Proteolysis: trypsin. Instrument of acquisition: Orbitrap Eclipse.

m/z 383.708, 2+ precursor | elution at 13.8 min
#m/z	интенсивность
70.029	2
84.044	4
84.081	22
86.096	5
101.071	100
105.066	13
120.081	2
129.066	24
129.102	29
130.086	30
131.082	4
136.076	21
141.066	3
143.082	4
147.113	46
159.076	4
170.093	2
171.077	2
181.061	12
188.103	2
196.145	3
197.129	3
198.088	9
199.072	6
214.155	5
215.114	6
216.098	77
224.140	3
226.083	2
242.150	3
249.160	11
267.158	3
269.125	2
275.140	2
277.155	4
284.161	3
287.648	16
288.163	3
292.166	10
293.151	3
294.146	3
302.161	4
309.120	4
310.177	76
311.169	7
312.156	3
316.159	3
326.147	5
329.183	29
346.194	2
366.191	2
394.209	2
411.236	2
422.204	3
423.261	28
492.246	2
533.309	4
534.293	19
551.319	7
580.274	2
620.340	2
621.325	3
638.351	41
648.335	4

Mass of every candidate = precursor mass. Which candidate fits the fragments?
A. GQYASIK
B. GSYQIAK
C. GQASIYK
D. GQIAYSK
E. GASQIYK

It is E, GASQIYK. The number of matched b and y ions is 1 for A, 1 for B, 3 for C, 1 for D and 7 for E.

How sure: near certain, 99%
Explained peaks: {"84.044": "imm. Q-NH3", "84.081": "imm. K-NH3", "86.096": "imm. L/I", "101.071": "a2+", "129.066": "b2+", "129.102": "y1-H2O+", "130.086": "y1-NH3+", "131.082": "int. AS-CO", "136.076": "imm. Y", "141.066": "int. AS-H2O", "147.113": "y1+", "159.076": "int. AS", "188.103": "a3+", "198.088": "b3-H2O+", "214.155": "int. QI-CO", "216.098": "b3+", "242.150": "int. QI", "249.160": "int. IY-CO", "277.155": "int. IY", "292.166": "y2-H2O+", "293.151": "y2-NH3+", "310.177": "y2+", "311.169": "y5-NH3++", "326.147": "b4-H2O+", "329.183": "int. SQI", "346.194": "y6-H2O++", "423.261": "y3+", "492.246": "int. SQIY", "533.309": "y4-H2O+", "534.293": "y4-NH3+", "551.319": "y4+", "620.340": "y5-H2O+", "621.325": "y5-NH3+", "638.351": "y5+"}